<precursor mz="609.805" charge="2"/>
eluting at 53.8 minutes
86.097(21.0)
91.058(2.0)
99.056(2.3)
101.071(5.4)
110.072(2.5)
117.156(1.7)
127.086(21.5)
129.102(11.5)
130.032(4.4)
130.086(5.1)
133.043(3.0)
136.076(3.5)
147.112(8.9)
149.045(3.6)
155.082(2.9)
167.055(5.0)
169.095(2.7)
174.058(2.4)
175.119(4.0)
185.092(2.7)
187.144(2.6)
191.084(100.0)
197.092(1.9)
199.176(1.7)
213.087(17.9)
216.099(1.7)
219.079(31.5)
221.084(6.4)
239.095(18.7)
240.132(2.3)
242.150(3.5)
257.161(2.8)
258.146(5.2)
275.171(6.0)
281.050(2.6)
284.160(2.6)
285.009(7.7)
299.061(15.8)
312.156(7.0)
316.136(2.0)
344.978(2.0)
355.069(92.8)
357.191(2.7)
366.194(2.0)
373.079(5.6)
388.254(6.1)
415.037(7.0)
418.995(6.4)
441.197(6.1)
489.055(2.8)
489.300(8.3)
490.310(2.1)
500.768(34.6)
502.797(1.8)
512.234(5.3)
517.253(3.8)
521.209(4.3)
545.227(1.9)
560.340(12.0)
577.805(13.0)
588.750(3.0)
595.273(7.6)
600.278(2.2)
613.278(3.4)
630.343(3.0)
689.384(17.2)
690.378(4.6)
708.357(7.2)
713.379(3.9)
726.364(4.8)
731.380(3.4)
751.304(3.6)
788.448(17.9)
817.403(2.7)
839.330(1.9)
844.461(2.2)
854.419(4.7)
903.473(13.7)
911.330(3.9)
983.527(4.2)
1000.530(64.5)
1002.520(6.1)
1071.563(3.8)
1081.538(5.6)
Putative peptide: M[Oxidation]APDVEATLQK
Confidence in the match: 0.99
Next best: none
Modifications: oxidation on M1 | Elemental formula: C51H87N13O19S | Intensity explained: 58% | Cleavages seen: 10 of 10 | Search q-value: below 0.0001 | Protein: Bifunctional cytochrome P450/NADPH--P450 reductase (BATR1942_01195, A0ABN3Z921) | Position in protein: 1017-1027 | Protein's organism: Bacillus atrophaeus | Precursor neutral mass: 1217.595 Da | Residues whose order the peaks leave open: none
Matched peaks: imm L/I 86.097, imm Q 101.071, y1-H2O 129.102, y1-NH3 130.086, y1 147.112, b2-CH4SO 155.082, internal AP 169.095, internal PD-CO 185.092, a2 191.084, internal PD 213.087, b2 219.079, internal LQ 242.150, y2-H2O 257.161, y2-NH3 258.146, y2 275.171, internal PDV 312.156, b3 316.136, y3 388.254, internal PDVE 441.197, y4 489.300, y9 2+ 500.768, internal PDVEA 512.234, y5 560.340, precursor-CH4SO 2+ 577.805, b6-CH4SO 595.273, internal PDVEAT 613.278, y6 689.384, y7 788.448, y8 903.473, y9 1000.530, y10 1071.563

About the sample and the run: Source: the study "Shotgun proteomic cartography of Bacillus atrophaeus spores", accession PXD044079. The sample material stems from Bacillus atrophaeus ATCC 9372. Experimental condition: strain: ATCC 9372; material: spores; extract: SDS-PAGE single band, trypsin digest. Peptides were generated by digestion with trypsin. Analysis was carried out on Q Exactive HF.